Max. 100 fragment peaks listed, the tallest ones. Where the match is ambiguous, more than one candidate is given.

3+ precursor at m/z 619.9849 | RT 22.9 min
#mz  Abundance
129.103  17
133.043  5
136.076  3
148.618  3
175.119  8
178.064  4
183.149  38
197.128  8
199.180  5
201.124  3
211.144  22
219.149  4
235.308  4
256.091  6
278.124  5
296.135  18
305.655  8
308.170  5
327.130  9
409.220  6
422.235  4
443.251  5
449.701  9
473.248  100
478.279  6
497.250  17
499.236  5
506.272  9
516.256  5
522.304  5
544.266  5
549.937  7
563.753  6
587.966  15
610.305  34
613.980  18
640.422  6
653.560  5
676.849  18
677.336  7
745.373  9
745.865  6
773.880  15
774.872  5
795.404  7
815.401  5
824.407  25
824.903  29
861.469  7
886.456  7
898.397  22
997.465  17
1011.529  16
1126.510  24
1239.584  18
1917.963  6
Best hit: PLTGHLLEVC(cam)QHPNSR
Confidence: secure, 99%
PTMs: carbamidomethylation on C10; Molecular formula: C79H128N26O24S; Calculated monoisotopic mass: 1856.9316 Da; Error: +0.7 ppm; Intensity explained: 73%; Order taken from the database: P1-L2, C10-Q11, P13-S15
Fragment assignments: 175.119 = y1+ | 473.248 = y4+ | 610.305 = y5+ | 305.655 = y5++ | 898.397 = y7+ | 449.701 = y7++ | 997.465 = y8+ | 499.236 = y8++ | 1126.510 = y9+ | 563.753 = y9++ | 1239.584 = y10+ | 676.849 = y11++ | 745.373 = y12++ | 773.880 = y13++ | 516.256 = y13+++ | 824.407 = y14++ | 549.937 = y14+++ | 211.144 = b2+ | 506.272 = b5+ | 815.401 = y14-H2O++ | 422.235 = b8-H2O++ | 183.149 = a2+ | 478.279 = a5+ | 613.980 = precursor-H2O+++ | 278.124 = TGH-H2O internal | 296.135 = TGH internal | 308.170 = GHL internal | 409.220 = LTGH internal | 133.043 = C(cam) immonium | 824.903 = y14++ isotope

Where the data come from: Source species: Homo sapiens. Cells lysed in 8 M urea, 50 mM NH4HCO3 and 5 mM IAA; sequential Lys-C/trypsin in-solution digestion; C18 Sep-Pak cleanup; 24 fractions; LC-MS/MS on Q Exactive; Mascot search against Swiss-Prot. Recorded for this sample: run type: fraction series; strain: MHCC97H; material: cells; health: hepatocellular carcinoma; method: Q Exactive, data-dependent LC-MS/MS; fraction: fraction 13. Note that fragmentation was by HCD.